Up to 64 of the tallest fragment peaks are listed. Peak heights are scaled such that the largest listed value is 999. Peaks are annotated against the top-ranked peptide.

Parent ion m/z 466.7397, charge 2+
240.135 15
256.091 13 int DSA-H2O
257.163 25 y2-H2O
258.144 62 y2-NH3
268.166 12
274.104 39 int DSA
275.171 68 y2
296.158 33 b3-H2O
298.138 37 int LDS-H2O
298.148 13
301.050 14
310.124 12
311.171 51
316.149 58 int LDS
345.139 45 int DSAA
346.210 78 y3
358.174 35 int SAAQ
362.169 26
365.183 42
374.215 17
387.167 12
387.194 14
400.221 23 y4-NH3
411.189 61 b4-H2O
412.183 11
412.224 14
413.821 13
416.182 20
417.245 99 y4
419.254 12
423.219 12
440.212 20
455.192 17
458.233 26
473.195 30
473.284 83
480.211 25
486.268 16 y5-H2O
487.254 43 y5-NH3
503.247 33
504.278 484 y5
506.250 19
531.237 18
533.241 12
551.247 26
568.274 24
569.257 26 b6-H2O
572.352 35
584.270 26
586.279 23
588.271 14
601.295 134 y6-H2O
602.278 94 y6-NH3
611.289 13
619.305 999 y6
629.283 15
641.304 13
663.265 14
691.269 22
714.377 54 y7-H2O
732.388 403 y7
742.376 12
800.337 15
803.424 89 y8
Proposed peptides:
1) EALDSAAQK [0.99]
Modified residues: none
Formula: C38H65N11O16
Calculated mass: 931.4611 Da
Explained intensity: 78%
Backbone bonds with an ion: 7 of 8
Source protein: Sugar ABC transporter, periplasmic sugar-binding protein (BruAb1_0230, Q57FE7)
Residues: 420-428
Precursor neutral mass: 931.465 Da
Residues whose order the peaks leave open: Q8-K9

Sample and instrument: Species: Brucella abortus. Experimental condition: material: cell lysate; extract: Strep-tag affinity pull-down of MpcA (MagStrep XT beads). Proteins were proteolysed with trypsin. The instrument in this experiment was timsTOF Pro.